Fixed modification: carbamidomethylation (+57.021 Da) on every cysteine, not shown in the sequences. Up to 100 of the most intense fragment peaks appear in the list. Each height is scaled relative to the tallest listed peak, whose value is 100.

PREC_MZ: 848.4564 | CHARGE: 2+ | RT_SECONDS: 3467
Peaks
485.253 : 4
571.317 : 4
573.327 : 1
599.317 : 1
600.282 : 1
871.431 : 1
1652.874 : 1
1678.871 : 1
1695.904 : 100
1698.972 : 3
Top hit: VRDVEILTGLDFYR (0.90)
Mods: none
Monoisotopic mass: 1694.8992 Da
Mass error: -0.5 ppm
Bond coverage: 4 of 13
Precursor neutral mass: 1694.898 Da
Residues whose order the peaks leave open: V1-E5, T8-L10, F12-R14
Fragment assignments: 485.25 [y3]; 600.28 [y4]; 871.43 [y7]; 599.32 [b5]; 571.32 [a5]; 1695.90 [prec]

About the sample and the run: Digest: trypsin. MS instrument: timsTOF Pro.